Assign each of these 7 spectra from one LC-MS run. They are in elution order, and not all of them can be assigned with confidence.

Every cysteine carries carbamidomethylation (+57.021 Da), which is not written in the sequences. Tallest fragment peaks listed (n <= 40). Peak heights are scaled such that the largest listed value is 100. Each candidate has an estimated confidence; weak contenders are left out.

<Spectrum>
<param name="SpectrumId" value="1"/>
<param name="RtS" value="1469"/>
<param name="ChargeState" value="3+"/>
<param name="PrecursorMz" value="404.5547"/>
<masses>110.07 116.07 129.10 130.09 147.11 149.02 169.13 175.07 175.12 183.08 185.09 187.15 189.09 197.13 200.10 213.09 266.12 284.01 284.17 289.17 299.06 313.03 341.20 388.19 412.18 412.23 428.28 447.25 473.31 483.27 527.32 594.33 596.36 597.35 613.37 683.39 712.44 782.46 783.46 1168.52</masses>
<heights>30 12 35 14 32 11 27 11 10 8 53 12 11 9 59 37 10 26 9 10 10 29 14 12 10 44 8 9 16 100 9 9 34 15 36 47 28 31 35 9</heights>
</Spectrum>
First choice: [Acetyl]-TSAQVSLAAGHK (99%)
Mass error: +9.6 ppm
Bonds covered: 8 of 11
Protein match: von Willebrand factor A domain-containing protein 5A (VWA5A, O00534)
Organism: Homo sapiens
Peak identities:
mz,ion
483.27,y5
200.10,internal AQ
683.39,y7
412.23,y4
213.09,b2-H2O
129.10,y1-H2O
596.36,y6
147.11,y1
782.46,y8
110.07,Imm-H
130.09,y1-NH3
341.20,y3
116.07,a1
412.18,b4-H2O
447.25,y9-NH3 2+
284.17,y2

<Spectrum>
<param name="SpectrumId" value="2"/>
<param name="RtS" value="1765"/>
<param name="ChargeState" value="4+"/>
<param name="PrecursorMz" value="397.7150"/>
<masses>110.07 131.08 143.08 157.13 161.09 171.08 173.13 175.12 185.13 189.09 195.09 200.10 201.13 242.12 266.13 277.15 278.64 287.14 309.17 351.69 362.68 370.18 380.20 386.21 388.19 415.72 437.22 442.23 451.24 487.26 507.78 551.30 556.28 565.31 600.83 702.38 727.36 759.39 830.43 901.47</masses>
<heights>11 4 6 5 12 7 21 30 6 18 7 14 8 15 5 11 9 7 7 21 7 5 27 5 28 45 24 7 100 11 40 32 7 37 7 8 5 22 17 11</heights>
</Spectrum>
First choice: TSAQVSLAAGHKFDR (99%)
Mass error: +9.0 ppm
Bonds covered: 11 of 14
Protein match: von Willebrand factor A domain-containing protein 5A (VWA5A, O00534)
Organism: Homo sapiens
Peak identities:
mz,ion
451.24,y8 2+
415.72,y7 2+
507.78,y9 2+
565.31,y4
551.30,y10 2+
175.12,y1
388.19,b4
380.20,y6 2+
437.22,y3
759.39,y6
351.69,y5 2+
173.13,internal SL-CO
189.09,b2
830.43,y7
242.12,b3-H2O
200.10,internal AQ
161.09,a2
901.47,y8
110.07,Imm-H
487.26,b5
201.13,internal SL
702.38,y5
442.23,y8-H2O 2+
287.14,internal SAQ
556.28,b6-H2O
600.83,y11 2+
195.09,internal GH
171.08,b2-H2O
185.13,internal LA
143.08,internal AA
157.13,internal LA-CO
370.18,b4-H2O
386.21,internal SAQV
266.13,internal AGH

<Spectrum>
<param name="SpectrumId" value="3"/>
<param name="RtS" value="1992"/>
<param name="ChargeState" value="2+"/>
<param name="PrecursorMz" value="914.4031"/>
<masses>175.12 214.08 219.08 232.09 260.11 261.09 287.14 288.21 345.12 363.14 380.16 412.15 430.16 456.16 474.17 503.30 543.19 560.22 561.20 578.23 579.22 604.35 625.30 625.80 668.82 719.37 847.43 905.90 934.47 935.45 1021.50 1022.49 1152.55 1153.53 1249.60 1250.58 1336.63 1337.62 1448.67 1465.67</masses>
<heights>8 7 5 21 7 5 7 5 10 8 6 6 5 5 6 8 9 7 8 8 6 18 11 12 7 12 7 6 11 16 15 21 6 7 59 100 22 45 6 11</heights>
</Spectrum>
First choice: SGSMQ[Deamidated]SPMSSQDTSQLR (80%); alternatively SGSMQSPMSSQ[Deamidated]DTSQLR (15%)
Too few site-determining ions to place the modification firmly.
Protein match: von Willebrand factor A domain-containing protein 5A (VWA5A, O00534)
Organism: Homo sapiens
Peak identities (top candidate):
mz,ion
1249.60,y11
1336.63,y12
232.09,b3
604.35,y5
1021.50,y9
719.37,y6
625.80,y11 2+ M+1
1465.67,y13
625.30,y11 2+
934.47,y8
345.12,b4-H2O
363.14,b4
561.20,b6-H2O
175.12,y1
503.30,y4
214.08,b3-H2O
668.82,y12 2+
847.43,y7
1152.55,y10
905.90,parent-NH3 2+
474.17,b5-H2O
579.22,b6
288.21,y2
261.09,internal MQ[Deamidated]
219.08,internal SM

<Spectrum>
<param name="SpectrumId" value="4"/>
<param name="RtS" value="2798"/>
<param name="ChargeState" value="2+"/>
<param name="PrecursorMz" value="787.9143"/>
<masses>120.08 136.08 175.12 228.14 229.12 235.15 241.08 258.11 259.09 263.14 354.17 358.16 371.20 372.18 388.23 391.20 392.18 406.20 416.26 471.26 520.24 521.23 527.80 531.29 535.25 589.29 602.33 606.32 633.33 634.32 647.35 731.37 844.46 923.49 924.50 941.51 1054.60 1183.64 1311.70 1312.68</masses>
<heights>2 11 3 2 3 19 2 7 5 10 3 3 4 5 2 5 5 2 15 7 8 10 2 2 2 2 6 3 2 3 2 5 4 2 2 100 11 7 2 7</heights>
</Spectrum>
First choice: YVQ[Deamidated]ELPLEADGALR (99%)
Mass error: +9.7 ppm
Bonds covered: 10 of 13
Protein match: von Willebrand factor A domain-containing protein 5A (VWA5A, O00534)
Organism: Homo sapiens
Peak identities:
mz,ion
941.51,y9
235.15,a2
416.26,y4
1054.60,y10
136.08,Imm-Y
263.14,b2
521.23,b4
1312.68,y12
1183.64,y11
471.26,y9 2+
602.33,y6
259.09,internal Q[Deamidated]E
372.18,internal Q[Deamidated]EL
392.18,b3
731.37,b6
844.46,b7
354.17,internal Q[Deamidated]EL-H2O
358.16,internal VQ[Deamidated]E
606.32,a5
175.12,y1
229.12,internal VQ[Deamidated]
634.32,b5
531.29,y5
241.08,internal Q[Deamidated]E-H2O
527.80,y10 2+

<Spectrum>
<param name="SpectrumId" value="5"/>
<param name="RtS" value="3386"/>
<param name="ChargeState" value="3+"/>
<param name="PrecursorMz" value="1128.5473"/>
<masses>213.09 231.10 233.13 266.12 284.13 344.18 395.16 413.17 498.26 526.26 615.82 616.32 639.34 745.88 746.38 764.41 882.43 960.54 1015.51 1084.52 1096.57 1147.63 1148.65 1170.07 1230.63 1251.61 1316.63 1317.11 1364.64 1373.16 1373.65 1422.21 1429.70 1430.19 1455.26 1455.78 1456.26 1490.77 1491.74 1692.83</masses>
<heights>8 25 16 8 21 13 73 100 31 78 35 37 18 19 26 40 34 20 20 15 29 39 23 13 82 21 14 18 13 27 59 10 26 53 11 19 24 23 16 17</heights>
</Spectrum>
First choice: [Gln->pyro-Glu]-QATEILNEYFYSHLSNPYPSEEAKEELAK (90%)
Mass error: +9.4 ppm
Bonds covered: 8 of 28
Peak identities:
mz,ion
413.17,b4
1230.63,y11
526.26,b5
395.16,b4-H2O
1373.65,y23 2+ M+1
1430.19,y24 2+ M+1
616.32,y11 2+ M+1
615.82,y11 2+
882.43,b8
498.26,a5
1373.16,y23 2+
1429.70,y24 2+
746.38,y13 2+ M+1
231.10,internal TE
1251.61,y21 2+
284.13,b3
745.88,y13 2+
639.34,b6
1364.64,y23-NH3 2+
344.18,internal TEI
1170.07,y20 2+
213.09,internal TE-H2O
266.12,b3-H2O

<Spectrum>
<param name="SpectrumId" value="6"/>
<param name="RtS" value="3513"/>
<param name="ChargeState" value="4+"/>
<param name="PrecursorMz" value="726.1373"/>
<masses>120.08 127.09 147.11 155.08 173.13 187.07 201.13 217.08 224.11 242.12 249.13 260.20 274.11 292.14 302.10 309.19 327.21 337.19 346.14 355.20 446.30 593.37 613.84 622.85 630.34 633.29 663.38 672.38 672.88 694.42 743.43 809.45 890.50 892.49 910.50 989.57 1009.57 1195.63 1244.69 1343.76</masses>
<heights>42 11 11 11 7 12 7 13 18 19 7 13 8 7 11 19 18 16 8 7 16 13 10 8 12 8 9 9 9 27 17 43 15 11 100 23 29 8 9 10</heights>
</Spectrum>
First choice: GPSIPGHPLQLFVFTDGEVTDTFSVIK (99%)
Mass error: +8.3 ppm
Bonds covered: 14 of 26
Protein match: von Willebrand factor A domain-containing protein 5A (VWA5A, O00534)
Organism: Homo sapiens
Peak identities:
mz,ion
910.50,y8
809.45,y7
120.08,Imm-F
1009.57,y9
694.42,y6
242.12,b3
327.21,a4
224.11,b3-H2O
337.19,b4-H2O
446.30,y4
217.08,internal TD
260.20,y2
593.37,y5
187.07,internal GE
630.34,internal PGHPLQ
892.49,y8-H2O
147.11,y1
302.10,internal DGE
155.08,b2
127.09,a2
613.84,b12-H2O 2+
1343.76,b13
672.88,b13 2+ M+1
663.38,b13-H2O 2+
1244.69,b12
672.38,b13 2+
274.11,internal TDG
1195.63,y11
622.85,b12 2+
173.13,internal SI-CO
201.13,internal SI
292.14,internal PGH
249.13,internal FT
355.20,b4

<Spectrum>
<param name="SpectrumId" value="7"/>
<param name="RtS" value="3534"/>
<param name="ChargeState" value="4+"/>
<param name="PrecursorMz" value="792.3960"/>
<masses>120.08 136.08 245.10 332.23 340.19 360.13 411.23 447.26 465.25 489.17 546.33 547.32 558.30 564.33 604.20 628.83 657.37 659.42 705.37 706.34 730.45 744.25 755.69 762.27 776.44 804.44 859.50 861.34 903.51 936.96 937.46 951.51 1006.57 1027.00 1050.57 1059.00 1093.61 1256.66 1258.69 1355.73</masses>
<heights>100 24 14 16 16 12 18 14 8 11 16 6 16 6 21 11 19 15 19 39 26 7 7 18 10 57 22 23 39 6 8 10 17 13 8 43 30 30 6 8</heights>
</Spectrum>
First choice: VPLEAFFVFPM[Oxidation]DEDSAVYSFEALVDGKK (99%)
Mass error: +9.2 ppm
Bonds covered: 15 of 27
Protein match: von Willebrand factor A domain-containing protein 5A (VWA5A, O00534)
Organism: Homo sapiens
Peak identities:
mz,ion
120.08,Imm-F
804.44,b7
1059.00,y19 2+
706.34,y19 3+
903.51,b8
1256.66,y11
1093.61,y10
730.45,y7
136.08,Imm-Y
859.50,y8
604.20,internal PM[Oxidation]DED
657.37,b6
705.37,internal PLEAFF
411.23,internal PLEA
1006.57,y9
332.23,y3
546.33,y5
340.19,internal PLE
558.30,internal PLEAF
659.42,y6
447.26,y4
245.10,internal PM[Oxidation]
1027.00,y19-CH4SO 2+
360.13,internal PM[Oxidation]D
628.83,y11 2+
489.17,internal PM[Oxidation]DE
776.44,a7
1355.73,y12
1050.57,b9
937.46,y17 2+ M+1
465.25,internal AFFV
936.96,y17 2+

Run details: The sample was sourced from Homo sapiens. Proteolysis was carried out with trypsin. Precursor fragmentation: HCD.